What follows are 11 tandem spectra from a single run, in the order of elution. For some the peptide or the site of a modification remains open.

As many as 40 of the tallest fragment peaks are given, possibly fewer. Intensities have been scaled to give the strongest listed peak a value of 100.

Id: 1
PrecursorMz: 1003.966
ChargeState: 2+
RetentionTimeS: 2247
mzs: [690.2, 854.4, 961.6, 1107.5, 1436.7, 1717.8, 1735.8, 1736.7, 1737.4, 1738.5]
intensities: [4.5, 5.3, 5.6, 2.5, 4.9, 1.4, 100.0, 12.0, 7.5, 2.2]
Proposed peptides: {"[Acetyl]-AADISESSGADC[Carbamidomethyl]K[TMT6plex]GDPR": "good, 90%"}
Matched peaks:
y11^2 690.2
y14^2 854.4
y6 961.6
b15-H2O 1717.8
b15 1735.8
b15 M+1 1736.7

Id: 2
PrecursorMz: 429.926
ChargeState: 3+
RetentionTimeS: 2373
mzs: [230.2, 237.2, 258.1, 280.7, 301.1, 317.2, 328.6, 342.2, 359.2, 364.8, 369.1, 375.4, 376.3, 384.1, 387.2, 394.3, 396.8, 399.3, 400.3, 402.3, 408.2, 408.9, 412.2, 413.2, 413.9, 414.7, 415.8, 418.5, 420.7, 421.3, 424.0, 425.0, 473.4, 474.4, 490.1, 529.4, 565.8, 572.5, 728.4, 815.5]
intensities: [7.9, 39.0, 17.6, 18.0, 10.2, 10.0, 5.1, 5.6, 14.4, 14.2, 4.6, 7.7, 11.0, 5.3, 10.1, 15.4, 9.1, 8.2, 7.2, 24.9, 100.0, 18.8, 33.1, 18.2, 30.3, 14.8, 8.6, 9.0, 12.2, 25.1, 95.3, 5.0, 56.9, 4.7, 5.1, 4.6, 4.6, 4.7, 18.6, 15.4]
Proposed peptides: {"[TMT6plex]-LEAGGASPK[TMT6plex]": "fair, 75%", "[TMT6plex]-QEQLSPK[TMT6plex]": "speculative, 20%"}
Another sequence also explains some of the peaks.
Matched peaks (best match):
y3^2 280.7
b4^2 301.1
y1-NH3 359.2
y1 376.3
b7-H2O^2 399.3
b7^2 408.2
y7^2 408.9
precursor-H2O^3 424.0
y2 473.4
y2 M+1 474.4
b6 728.4
b7 815.5

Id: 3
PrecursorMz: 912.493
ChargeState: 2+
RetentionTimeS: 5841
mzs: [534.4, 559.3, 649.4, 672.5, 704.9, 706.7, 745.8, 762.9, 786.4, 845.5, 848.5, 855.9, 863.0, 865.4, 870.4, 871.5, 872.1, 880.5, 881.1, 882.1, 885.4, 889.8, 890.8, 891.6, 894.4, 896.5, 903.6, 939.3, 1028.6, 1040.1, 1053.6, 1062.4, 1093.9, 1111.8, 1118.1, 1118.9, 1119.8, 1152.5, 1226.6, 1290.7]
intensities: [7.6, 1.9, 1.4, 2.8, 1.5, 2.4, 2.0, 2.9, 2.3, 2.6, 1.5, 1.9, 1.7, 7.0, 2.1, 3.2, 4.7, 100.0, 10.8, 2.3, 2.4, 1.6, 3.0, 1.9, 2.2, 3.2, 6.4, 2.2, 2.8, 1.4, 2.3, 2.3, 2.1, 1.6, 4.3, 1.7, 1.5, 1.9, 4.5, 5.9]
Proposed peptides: {"[TMT6plex]-SELLNELM[Oxidation]DSAK[TMT6plex]": "good, 90%"}
Matched peaks:
y3 534.4
b3 559.3
y4 649.4
b4 672.5
b5 786.4
precursor-H2O^2 903.6
b7 1028.6
b9 1290.7

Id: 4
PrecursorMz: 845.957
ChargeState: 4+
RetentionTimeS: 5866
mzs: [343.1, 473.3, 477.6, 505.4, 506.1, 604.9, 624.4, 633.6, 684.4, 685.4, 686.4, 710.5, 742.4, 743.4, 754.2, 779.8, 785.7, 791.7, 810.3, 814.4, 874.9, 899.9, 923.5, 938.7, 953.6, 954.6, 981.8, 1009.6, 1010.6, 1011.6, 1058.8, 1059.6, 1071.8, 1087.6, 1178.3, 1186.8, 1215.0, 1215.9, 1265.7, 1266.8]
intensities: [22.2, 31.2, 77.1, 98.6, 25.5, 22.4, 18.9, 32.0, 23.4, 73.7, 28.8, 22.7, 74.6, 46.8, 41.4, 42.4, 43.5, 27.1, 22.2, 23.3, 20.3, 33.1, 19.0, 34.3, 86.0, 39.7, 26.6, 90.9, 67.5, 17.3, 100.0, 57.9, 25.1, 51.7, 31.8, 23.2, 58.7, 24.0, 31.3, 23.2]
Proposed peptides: {"[TMT6plex]-AGVLGGPATPASGPGPASAEPAVTEPGLGPDPK[TMT6plex]": "good, 90%"}
Matched peaks:
y4^2 or b6^2 343.1
y2 473.3
y8^2 505.4
b12^2 604.9
b6 684.4
y4 685.4
y4 M+1 686.4
b15^2 710.5
y5 742.4
y5 M+1 743.4
b17-H2O^2 785.7
b9 953.6
b9 M+1 954.6
y18^2 981.8
y8 1009.6
y8 M+1 1010.6
y20^2 1058.8
b23^2 1071.8
b25^2 1186.8
y24^2 1215.0
b13 1265.7
b13 M+1 1266.8

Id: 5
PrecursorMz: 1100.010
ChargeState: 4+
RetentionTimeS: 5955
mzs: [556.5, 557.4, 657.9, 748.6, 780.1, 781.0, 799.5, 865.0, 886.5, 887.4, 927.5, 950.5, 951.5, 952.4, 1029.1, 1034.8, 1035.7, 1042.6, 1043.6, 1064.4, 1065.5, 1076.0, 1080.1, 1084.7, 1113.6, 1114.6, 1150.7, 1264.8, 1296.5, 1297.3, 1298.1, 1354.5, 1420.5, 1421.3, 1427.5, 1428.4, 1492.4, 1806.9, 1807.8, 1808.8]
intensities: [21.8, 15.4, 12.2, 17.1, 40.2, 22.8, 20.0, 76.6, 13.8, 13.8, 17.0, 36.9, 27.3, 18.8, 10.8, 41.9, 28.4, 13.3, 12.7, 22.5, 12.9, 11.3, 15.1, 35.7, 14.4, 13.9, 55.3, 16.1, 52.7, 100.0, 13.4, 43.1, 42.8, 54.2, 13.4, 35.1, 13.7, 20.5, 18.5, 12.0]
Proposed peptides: {"[TMT6plex]-NVLGWQDANSTEFDPTTSHPVVVDMPEHNPGQM[Oxidation]GGTMR": "tentative, 55%", "[TMT6plex]-NVLGWQDANSTEFDPTTSHPVVVDMPEHNPGQMGGTM[Oxidation]R": "speculative, 35%"}
Localization is not certain.
Matched peaks (best match):
b3 556.5
b10^2 657.9
y14^2 780.1
b5 799.5
b6 927.5
y9 950.5
y9 M+1 951.5
y19^2 1034.8
b7 1042.6
y10 1064.4
y10 M+1 1065.5
b8 1113.6
y24^2 1296.5
b24^2 1420.5
y13 or y26^2 1427.5
b14 1806.9
b14 M+1 1807.8

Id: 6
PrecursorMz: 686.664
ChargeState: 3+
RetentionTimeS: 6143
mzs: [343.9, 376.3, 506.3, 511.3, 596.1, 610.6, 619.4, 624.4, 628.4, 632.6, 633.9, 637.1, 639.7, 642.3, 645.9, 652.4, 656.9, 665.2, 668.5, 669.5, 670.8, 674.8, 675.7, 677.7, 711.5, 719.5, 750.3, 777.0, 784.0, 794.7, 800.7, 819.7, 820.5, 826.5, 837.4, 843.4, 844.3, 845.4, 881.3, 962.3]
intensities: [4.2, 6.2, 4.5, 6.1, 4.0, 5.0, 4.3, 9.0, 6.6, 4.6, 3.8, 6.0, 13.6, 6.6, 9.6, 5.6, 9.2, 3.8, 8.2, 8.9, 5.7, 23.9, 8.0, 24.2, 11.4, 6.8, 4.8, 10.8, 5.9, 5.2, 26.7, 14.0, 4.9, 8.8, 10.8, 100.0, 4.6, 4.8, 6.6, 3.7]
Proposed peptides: {"[TMT6plex]-GSC[Carbamidomethyl]PFQTATELMETTR": "tentative, 60%"}
Matched peaks:
y5-H2O 619.4
b10-H2O^2 645.9
b11^2 711.5
y6 750.3
b12^2 777.0

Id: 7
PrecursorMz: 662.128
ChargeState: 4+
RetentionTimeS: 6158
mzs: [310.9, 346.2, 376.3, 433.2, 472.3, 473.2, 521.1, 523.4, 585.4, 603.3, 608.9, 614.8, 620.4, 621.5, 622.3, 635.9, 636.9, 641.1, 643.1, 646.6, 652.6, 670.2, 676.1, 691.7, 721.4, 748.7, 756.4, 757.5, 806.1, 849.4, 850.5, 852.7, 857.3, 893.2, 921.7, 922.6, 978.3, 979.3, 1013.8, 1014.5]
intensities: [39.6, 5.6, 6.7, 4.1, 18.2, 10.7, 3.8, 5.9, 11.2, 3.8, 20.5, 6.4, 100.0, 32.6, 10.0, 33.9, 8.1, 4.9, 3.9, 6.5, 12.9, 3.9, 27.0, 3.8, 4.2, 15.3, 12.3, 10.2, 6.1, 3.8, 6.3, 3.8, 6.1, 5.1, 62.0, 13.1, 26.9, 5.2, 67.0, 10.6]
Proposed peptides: {"[TMT6plex]-GIWK[TMT6plex]PETPQDSSGLAPFK[TMT6plex]": "firm, 99%"}
Matched peaks:
y3^2 310.9
y4^2 346.2
y1 376.3
b4^2 472.3
b5^2 521.1
y2 523.4
b6^2 585.4
y3-NH3 603.3
y3 620.4
y3 M+1 621.5
b7^2 635.9
b9^2 748.7
b10^2 806.1
b11^2 849.4
b12^2 893.2
b13^2 921.7
b14^2 978.3
b15^2 1013.8

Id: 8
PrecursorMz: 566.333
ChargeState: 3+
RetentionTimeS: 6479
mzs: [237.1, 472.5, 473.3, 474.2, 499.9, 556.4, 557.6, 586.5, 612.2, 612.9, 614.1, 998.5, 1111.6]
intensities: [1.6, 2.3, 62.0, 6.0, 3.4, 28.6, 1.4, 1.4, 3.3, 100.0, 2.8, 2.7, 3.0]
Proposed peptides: {"[TMT6plex]-VNVDPEDLIPK[TMT6plex]": "good, 90%"}
Matched peaks:
y6^2 472.5
y2 473.3
y2 M+1 474.2
b7^2 499.9
b8^2 556.4
y3 586.5
b9^2 612.9
b7 998.5
b8 1111.6

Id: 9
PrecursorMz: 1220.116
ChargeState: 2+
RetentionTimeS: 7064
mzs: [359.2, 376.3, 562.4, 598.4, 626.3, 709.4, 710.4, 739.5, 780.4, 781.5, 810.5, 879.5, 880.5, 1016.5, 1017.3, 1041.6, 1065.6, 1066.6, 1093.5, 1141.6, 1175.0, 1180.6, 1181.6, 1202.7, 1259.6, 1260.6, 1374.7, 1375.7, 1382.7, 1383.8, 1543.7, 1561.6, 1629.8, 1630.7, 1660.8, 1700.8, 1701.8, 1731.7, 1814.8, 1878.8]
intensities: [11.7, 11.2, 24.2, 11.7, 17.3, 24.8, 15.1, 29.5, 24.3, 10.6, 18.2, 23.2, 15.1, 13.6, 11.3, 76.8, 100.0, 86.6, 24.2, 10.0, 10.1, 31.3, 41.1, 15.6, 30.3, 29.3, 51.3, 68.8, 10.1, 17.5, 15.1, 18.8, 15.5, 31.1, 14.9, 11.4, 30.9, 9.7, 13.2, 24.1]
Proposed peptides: {"[TMT6plex]-EPGLLASC[Carbamidomethyl]SDDGEVAFWK[TMT6plex]": "firm, 99%"}
Matched peaks:
b1 359.2
y1 376.3
y2 562.4
a4 598.4
b4 626.3
y3 709.4
b5 739.5
y4 780.4
y4 M+1 781.5
b6 810.5
y5 or b7-H2O 879.5
y7 1065.6
y8 1180.6
b10 1259.6
b10 M+1 1260.6
b11 1374.7
y10 1382.7
b13-NH3 1543.7
y12 1629.8
y13 1700.8

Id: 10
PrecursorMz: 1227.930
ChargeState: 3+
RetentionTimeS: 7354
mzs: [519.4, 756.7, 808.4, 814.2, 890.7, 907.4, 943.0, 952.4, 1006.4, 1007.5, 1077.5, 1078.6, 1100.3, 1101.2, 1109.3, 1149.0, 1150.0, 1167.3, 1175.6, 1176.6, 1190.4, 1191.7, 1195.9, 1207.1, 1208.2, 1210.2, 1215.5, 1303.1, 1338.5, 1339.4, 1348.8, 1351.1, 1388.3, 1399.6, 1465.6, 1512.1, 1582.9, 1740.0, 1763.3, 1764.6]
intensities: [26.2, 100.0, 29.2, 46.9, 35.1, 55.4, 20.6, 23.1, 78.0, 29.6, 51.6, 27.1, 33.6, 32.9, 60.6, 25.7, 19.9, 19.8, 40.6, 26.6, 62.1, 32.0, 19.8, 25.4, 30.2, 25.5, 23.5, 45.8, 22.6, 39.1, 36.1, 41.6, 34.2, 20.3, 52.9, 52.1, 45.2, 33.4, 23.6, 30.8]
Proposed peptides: {"[TMT6plex]-SSDEC[Carbamidomethyl]VVALC[Carbamidomethyl]DQWYLDYGEENWK[TMT6plex]K[TMT6plex]": "firm, 99%"}
Matched peaks:
b3 519.4
y8^2 756.7
b5 808.4
y9^2 814.2
b13^2 890.7
b6 907.4
b7 1006.4
b7 M+1 1007.5
b8 1077.5
b8 M+1 1078.6
y13^2 1109.3
b18^2 1195.9
y16^2 1303.1
y17^2 1338.5
y7 1348.8
y18^2 1388.3
b11 1465.6
y10 1740.0

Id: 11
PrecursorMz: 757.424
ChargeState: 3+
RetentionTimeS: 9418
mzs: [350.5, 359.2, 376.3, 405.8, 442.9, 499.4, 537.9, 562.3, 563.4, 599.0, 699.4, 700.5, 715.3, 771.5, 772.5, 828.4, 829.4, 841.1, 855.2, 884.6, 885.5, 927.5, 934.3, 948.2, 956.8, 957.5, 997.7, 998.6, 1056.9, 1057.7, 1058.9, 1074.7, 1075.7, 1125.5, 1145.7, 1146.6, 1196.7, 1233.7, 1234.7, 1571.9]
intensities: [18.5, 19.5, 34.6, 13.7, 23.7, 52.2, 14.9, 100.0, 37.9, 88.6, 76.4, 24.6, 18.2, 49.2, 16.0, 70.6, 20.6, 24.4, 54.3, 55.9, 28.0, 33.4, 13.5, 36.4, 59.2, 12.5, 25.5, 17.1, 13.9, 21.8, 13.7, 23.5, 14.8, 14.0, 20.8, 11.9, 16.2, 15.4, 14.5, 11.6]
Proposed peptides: {"[TMT6plex]-EPSIDLLQAFVEHWK[TMT6plex]": "firm, 99%"}
Matched peaks:
y3^2 350.5
b1 359.2
y1 376.3
b6^2 442.9
b7^2 499.4
y6^2 537.9
y2 562.3
b9^2 599.0
y3 699.4
y3 M+1 700.5
b5 771.5
b5 M+1 772.5
y4 828.4
y4 M+1 829.4
b13^2 855.2
b6 884.6
b6 M+1 885.5
y5 927.5
b14^2 948.2
y14^2 956.8
b7 997.7
b7 M+1 998.6
y6 1074.7
y6 M+1 1075.7
b8 1125.5
y7 1145.7
y7 M+1 1146.6
b9 1196.7
b12 1571.9

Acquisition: Organism(s): Homo sapiens. Digested with trypsin. The instrument in this experiment was Orbitrap Fusion Lumos; ions were fragmented by CID. Expect fragment mass errors of up to 0.5 m/z.